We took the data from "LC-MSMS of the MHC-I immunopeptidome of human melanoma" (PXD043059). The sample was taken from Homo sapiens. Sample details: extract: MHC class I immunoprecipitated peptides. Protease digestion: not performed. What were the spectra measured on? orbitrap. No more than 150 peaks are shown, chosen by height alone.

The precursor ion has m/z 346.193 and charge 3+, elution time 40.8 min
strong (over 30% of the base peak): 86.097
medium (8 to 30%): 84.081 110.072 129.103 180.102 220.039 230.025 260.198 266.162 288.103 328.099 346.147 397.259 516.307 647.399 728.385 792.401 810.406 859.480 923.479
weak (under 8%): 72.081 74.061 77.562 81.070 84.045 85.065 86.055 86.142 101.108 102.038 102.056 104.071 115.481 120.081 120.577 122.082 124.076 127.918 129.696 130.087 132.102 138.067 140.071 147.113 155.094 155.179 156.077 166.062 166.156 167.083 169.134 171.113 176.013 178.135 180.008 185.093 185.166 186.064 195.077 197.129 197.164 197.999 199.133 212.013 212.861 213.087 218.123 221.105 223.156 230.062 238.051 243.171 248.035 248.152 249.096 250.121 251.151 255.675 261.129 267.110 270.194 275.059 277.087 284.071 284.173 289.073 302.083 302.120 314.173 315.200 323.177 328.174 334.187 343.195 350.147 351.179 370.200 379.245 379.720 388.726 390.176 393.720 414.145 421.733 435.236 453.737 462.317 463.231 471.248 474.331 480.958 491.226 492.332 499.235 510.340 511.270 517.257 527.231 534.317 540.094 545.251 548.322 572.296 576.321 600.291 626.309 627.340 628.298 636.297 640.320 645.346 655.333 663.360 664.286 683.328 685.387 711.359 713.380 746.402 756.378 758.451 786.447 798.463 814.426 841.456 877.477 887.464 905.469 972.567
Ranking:
- LM[+15.9949]EHIHKL (0.99)
Chemical formula: C46H77N13O12S
Backbone bonds with an ion: 7 of 7
Observed mass: 1035.557 Da
Residues the ladder does not order: none
Ion assignments: y1 (132.10), y2 (260.20), y3 (397.26), y3 2+ (199.13), y4 (510.34), y4 2+ (255.68), y5 (647.40), y6 2+ (388.73), y7 (923.48), b2 (261.13), b3 (390.18), b4 (527.23), b5 (640.32), b7 (905.47), y2-NH3 (243.17), y3-H2O (379.25), y4-H2O (492.33), y6-H2O 2+ (379.72), y7-CH4SO (859.48), b2-CH4SO (197.13), b4-CH4SO (463.23), b6-CH4SO (713.38), b7-H2O (887.46), a4 (499.24), a7 (877.48), internal M[+15.9949]EH (414.15), internal HIHK (516.31), internal EHIH (517.26), Imm-E-H2O (84.05), Imm-K-NH3 (84.08), Imm-L/I (86.10), Imm-K (101.11), Imm-E (102.06), Imm-H (110.07)